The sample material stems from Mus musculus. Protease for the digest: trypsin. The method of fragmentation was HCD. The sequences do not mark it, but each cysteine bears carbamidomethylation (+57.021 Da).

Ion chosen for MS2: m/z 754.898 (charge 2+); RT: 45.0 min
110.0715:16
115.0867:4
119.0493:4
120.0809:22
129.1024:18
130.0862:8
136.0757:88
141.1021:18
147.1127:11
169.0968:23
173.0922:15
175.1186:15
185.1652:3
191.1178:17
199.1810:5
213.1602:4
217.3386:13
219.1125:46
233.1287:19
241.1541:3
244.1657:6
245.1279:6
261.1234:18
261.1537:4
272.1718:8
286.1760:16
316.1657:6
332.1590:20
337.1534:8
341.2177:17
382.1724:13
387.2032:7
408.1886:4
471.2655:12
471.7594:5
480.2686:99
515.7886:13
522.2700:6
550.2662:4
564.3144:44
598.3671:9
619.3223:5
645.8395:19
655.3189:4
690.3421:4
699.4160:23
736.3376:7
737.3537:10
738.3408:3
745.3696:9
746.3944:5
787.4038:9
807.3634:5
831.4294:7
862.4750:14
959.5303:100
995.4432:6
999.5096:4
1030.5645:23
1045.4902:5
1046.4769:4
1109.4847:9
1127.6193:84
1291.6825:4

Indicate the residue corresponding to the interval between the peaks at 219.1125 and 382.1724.
Taking the difference yields 163.0599, in agreement with tyrosine (Y), residue mass 163.0633.

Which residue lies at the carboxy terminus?
The residue is lysine (K).

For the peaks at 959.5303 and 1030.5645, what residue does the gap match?
Here the gap is 71.0342, a match for alanine (A) with its residue mass of 71.0371.

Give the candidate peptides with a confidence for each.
{"FAYPAPYTTRPPK": "confident, 99%"}

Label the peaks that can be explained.
120.08 is Imm-F; 129.10 is y1-H2O; 130.09 is y1-NH3; 136.08 is Imm-Y; 141.10 is internal-PA-CO; 147.11 is y1; 169.10 is internal-PA; 191.12 is a2; 219.11 is b2; 233.13 is internal-YP-CO; 244.17 is y2; 261.12 is internal-YP; 332.16 is internal-AYP; 341.22 is y3; 382.17 is b3; 471.27 is y8-H2O++; 471.76 is y8-NH3++; 480.27 is y8++; 515.79 is y9++; 522.27 is a5; 550.27 is b5; 564.31 is y10++; 598.37 is y5; 619.32 is internal-PYTTR; 645.84 is y11++; 699.42 is y6; 862.48 is y7; 959.53 is y8; 1030.56 is y9; 1127.62 is y10

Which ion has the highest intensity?
The signal at m/z 959.5303 corresponds to y8, namely the last 8 residues (PYTTRPPK), charge 1+.